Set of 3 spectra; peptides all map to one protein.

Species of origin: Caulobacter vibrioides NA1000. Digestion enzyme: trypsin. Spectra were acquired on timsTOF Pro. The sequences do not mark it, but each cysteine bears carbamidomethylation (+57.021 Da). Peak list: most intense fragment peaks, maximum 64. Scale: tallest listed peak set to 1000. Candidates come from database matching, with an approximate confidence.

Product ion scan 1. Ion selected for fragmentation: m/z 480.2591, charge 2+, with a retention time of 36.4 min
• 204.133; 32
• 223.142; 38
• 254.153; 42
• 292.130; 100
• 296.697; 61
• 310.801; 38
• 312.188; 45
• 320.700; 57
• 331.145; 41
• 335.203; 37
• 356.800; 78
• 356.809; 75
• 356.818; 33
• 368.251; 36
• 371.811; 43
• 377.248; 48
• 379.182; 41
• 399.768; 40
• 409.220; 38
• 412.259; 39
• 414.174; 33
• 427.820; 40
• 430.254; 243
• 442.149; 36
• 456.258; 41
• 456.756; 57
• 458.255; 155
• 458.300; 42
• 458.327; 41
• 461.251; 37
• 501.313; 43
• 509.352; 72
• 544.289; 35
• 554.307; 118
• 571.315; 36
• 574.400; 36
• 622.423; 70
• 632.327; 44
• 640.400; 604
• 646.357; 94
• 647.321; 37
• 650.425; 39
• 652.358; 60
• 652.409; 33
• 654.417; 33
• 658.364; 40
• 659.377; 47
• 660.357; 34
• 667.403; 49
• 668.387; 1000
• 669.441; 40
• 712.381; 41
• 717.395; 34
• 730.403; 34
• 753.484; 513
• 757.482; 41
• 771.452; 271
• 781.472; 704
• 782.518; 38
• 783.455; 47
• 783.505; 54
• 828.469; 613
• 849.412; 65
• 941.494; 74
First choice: MGLRPILC
Est. probability: 0.99
Peak annotations:
668.387  b6
781.472  b7
828.469  y7
771.452  y6
430.254  a4
458.255  b4
292.130  y2
658.364  y5

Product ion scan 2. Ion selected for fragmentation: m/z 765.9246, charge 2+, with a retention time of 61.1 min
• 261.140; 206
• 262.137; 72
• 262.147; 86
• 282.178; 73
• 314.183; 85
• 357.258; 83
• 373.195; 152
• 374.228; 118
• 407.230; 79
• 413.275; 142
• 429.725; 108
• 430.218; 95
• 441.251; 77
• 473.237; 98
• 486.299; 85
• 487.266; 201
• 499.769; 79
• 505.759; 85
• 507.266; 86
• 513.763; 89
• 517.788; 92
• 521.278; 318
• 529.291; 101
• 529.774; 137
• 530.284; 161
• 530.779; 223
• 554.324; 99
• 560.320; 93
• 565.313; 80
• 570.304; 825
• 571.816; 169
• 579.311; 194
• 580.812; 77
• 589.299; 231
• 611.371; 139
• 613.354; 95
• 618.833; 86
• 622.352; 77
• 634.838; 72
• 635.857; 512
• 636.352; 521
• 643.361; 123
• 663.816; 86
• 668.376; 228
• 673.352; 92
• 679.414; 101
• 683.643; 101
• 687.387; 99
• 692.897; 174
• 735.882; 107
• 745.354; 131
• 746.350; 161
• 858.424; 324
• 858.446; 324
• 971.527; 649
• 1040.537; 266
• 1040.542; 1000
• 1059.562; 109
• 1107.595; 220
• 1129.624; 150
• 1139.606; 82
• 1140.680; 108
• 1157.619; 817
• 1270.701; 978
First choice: KDEPFQILSVLIE
Est. probability: 0.99
Peak annotations:
1040.542  b9-H2O
1270.701  b11
570.304  b10-H2O^2
1157.619  b10
971.527  b8
635.857  b11^2
858.446  b7
261.140  y2
579.311  b10^2
1129.624  a10
413.275  int ILSV
529.774  b9^2
745.354  b6
374.228  y3
429.725  b7^2
1140.680  y10-H2O
560.320  y5
1139.606  b10-H2O

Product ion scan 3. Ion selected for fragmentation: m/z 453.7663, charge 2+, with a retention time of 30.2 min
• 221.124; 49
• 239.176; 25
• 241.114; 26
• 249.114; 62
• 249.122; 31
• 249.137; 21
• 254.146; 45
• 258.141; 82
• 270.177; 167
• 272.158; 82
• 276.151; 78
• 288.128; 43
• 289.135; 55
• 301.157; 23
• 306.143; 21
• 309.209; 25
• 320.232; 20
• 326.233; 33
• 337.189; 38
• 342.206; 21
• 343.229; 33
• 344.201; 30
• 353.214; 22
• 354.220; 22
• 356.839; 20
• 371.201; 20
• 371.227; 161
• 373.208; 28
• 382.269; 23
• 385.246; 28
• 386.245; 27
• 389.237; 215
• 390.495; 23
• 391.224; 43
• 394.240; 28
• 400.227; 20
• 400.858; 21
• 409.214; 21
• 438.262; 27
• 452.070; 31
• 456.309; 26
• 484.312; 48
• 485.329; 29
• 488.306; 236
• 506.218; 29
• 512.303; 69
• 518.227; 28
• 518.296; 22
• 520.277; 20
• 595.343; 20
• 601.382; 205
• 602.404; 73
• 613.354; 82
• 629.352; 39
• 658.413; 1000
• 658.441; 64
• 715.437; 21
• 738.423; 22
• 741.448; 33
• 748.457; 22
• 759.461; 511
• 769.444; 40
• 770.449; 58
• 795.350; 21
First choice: FTGIVIEK
Est. probability: 0.99
Peak annotations:
658.413  y6
759.461  y7
488.306  y4
389.237  y3
601.382  y5
371.227  y3-H2O
258.141  y2-H2O
272.158  int TGI
276.151  y2
221.124  a2
288.128  b3-H2O
741.448  y7-H2O
249.122  b2
518.296  b5
306.143  b3

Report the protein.
Large ribosomal subunit assembly factor BipA (bipA, A0A0H3C6J8).

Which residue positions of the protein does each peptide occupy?
MGLRPILC (121-128), KDEPFQILSVLIE (205-217), FTGIVIEK (418-425).

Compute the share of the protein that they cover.
The sequence coverage is 29 of 610 residues, equal to 5%.